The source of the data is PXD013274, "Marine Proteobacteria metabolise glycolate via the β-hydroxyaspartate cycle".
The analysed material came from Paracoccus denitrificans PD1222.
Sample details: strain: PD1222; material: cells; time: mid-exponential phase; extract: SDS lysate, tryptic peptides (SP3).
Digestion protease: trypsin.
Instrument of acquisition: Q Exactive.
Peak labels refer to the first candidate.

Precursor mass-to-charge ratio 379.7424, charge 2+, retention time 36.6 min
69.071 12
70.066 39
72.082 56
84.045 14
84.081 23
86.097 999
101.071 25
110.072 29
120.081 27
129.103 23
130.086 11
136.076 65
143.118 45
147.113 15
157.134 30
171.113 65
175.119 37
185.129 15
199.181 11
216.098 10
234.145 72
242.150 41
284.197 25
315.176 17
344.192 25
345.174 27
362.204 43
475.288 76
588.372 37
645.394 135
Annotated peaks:
84.05: Q-NH3 immonium
84.08: K-NH3 immonium
86.10: L/I immonium
101.07: Q immonium
129.10: y1-H2O
130.09: y1-NH3
143.12: a2
147.11: y1
171.11: b2
216.10: QS internal
234.15: y2
242.15: LQ internal
284.20: b3
344.19: y3-H2O
345.17: y3-NH3
362.20: y3
475.29: y4
588.37: y5
645.39: y6
Likeliest peptide: LGILQSK (0.99)
Theoretical neutral mass: 757.4698 Da | Mass error: +0.6 ppm | Backbone bonds with an ion: 6 of 6 | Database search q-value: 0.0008 | Protein match: Chromosomal replication initiator protein DnaA (dnaA, A1B5X3) | Location: 279-285 | Organism: Paracoccus denitrificans | Neutral mass: 757.470 Da